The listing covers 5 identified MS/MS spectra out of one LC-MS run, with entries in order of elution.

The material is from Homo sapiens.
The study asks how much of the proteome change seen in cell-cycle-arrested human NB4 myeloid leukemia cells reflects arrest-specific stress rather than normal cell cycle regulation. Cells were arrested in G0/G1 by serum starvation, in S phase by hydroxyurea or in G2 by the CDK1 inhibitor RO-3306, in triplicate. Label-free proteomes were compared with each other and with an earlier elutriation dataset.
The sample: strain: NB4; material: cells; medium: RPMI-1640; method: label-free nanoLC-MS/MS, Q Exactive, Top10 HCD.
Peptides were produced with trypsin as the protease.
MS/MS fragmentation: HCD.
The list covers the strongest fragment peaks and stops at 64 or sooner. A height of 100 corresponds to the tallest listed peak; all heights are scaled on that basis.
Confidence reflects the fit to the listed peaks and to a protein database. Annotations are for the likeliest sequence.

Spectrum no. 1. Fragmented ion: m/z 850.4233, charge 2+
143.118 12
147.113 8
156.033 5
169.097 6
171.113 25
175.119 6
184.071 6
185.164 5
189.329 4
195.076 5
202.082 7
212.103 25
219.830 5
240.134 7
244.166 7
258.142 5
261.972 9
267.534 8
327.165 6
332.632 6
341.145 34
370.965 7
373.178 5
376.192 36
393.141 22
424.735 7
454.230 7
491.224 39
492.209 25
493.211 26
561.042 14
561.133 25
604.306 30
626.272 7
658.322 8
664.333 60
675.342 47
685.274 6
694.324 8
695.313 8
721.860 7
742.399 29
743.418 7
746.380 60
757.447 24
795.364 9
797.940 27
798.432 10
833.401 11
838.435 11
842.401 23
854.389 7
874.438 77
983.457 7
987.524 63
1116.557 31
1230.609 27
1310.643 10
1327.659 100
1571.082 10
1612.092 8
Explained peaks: 175.12 y(1)+ | 376.19 y(3)+ | 491.22 y(4)+ | 604.31 y(5)+ | 675.34 y(6)+ | 746.38 y(7)+ | 874.44 y(8)+ | 987.52 y(9)+ | 1116.56 y(10)+ | 1230.61 y(11)+ | 1327.66 y(12)+ | 664.33 y(12)++ | 171.11 b(2)+ | 258.14 b(3)+ | 658.32 y(6)-NH3+ | 1310.64 y(12)-NH3+ | 240.13 b(3)-H2O+ | 143.12 a(2)+ | 184.07 internal SN-H2O | 202.08 internal SN | 212.10 internal NP | 341.15 internal PNE | 454.23 internal PNEL
Putative peptide: GLSNPNELQAAIDSNR with an M+1 precursor
Estimated probability: 90%
Modified residues: none | Calculated mass: 1697.8333 Da | Intensity explained: 63% | Cleavages seen: 13 of 15 | Protein: AT-rich interactive domain-containing protein 3A (ARID3A, Q99856) | Order not shown by the fragments: G1-L2, S14-N15

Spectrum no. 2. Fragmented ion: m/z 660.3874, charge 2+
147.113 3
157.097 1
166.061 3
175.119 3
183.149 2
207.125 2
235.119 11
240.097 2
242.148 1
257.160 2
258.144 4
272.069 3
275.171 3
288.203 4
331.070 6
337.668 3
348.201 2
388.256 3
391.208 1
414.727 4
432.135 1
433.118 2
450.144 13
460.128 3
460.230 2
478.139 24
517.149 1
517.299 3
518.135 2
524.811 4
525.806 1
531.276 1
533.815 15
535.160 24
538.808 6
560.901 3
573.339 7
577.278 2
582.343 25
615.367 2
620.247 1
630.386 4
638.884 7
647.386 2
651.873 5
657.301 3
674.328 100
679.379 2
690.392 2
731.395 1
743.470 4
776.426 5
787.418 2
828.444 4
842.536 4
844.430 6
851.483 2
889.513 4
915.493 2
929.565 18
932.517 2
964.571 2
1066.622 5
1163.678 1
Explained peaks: 147.11 y(1)+ | 275.17 y(2)+ | 388.26 y(3)+ | 517.30 y(4)+ | 630.39 y(5)+ | 743.47 y(6)+ | 842.54 y(7)+ | 929.57 y(8)+ | 1066.62 y(9)+ | 533.82 y(9)++ | 1163.68 y(10)+ | 582.34 y(10)++ | 157.10 b(1)+ | 391.21 b(3)+ | 690.39 b(6)+ | 932.52 b(8)+ | 257.16 y(2)-H2O+ | 258.14 y(2)-NH3+ | 524.81 y(9)-H2O++ | 573.34 y(10)-H2O++ | 460.23 b(4)-H2O+ | 651.87 precursor-NH3++ | 647.39 internal PHSVLL
Putative peptide: [+43.0058]-LPHSVLLEIQK
Estimated probability: 99%
Modified residues: carbamylation on the N-terminus | Calculated mass: 1318.7609 Da | Intensity explained: 31% | Cleavages seen: 10 of 10 | Protein: Phosphoserine aminotransferase (PSAT1, Q9Y617) | Order not shown by the fragments: none

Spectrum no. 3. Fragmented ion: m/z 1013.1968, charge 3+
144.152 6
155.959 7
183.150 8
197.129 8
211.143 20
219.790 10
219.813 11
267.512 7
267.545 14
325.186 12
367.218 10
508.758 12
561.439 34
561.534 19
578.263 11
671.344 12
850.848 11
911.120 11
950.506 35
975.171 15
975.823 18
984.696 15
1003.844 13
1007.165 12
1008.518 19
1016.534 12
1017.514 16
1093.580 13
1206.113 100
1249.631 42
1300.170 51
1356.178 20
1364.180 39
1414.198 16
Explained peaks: 1016.53 y(10)+ | 508.76 y(10)++ | 671.34 y(13)++ | 950.51 y(19)++ | 1206.11 y(24)++ | 1249.63 y(25)++ | 1300.17 y(26)++ | 1364.18 y(27)++ | 975.17 y(29)+++ | 211.14 b(2)+ | 183.15 a(2)+ | 197.13 internal PV | 325.19 internal PVQ
Putative peptide: LPVQTSPEGLDAAFIGVPLDTGTSNRPGAR with an M+1 precursor
Estimated probability: 90%
Modified residues: none | Calculated mass: 3035.5676 Da | Intensity explained: 56% | Cleavages seen: 9 of 29 | Protein: Guanidino acid hydrolase, mitochondrial (AGMAT, Q9BSE5) | Order not shown by the fragments: P7-D11, A12-V17, P18-D20, T21-R30

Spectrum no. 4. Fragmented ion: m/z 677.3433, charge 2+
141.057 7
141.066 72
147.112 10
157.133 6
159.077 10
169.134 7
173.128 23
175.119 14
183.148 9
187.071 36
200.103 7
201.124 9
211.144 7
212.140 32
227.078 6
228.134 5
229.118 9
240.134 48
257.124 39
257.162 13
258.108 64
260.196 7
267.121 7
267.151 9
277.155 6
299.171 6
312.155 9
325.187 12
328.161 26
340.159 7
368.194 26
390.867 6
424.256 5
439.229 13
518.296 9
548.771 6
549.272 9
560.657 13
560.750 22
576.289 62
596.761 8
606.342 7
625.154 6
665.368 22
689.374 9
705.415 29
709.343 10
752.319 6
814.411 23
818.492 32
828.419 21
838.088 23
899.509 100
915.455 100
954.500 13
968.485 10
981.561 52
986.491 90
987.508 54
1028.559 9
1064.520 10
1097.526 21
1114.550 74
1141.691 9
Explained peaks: 175.12 y(1)+ | 518.30 y(4)+ | 828.42 y(6)+ | 915.46 y(7)+ | 986.49 y(8)+ | 1114.55 y(9)+ | 141.07 b(1)+ | 240.13 b(2)+ | 368.19 b(3)+ | 439.23 b(4)+ | 968.49 y(8)-H2O+ | 1097.53 y(9)-NH3+ | 548.77 y(9)-H2O++ | 212.14 a(2)+ | 299.17 internal VQA
Putative peptide: [+43.0058]-PVQASYFETLR
Estimated probability: 99%
Modified residues: carbamylation on the N-terminus | Calculated mass: 1352.6725 Da | Intensity explained: 38% | Cleavages seen: 7 of 10 | Protein: Diphosphoinositol polyphosphate phosphohydrolase 1 (NUDT3, O95989) | Order not shown by the fragments: Y6-F7, E8-L10

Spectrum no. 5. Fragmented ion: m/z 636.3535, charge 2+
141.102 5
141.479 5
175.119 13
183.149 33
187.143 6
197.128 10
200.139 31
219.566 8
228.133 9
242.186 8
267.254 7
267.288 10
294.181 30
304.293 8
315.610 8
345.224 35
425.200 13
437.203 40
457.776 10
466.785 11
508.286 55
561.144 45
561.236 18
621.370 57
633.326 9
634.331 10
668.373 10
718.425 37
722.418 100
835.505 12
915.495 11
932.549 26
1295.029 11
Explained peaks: 175.12 y(1)+ | 345.22 y(3)+ | 508.29 y(4)+ | 621.37 y(5)+ | 722.42 y(6)+ | 835.51 y(7)+ | 932.55 y(8)+ | 466.79 y(8)++ | 437.20 b(4)+ | 457.78 y(8)-H2O++ | 633.33 b(6)-H2O+ | 197.13 a(2)+
Putative peptide: [-17.0265]-QLDPLTIYGIR
Estimated probability: 99%
Modified residues: cyclisation to pyroglutamate on the N-terminus | Calculated mass: 1270.6921 Da | Intensity explained: 54% | Cleavages seen: 7 of 10 | Protein: Protein BANP (BANP, Q8N9N5) | Order not shown by the fragments: Q1-D3, G9-I10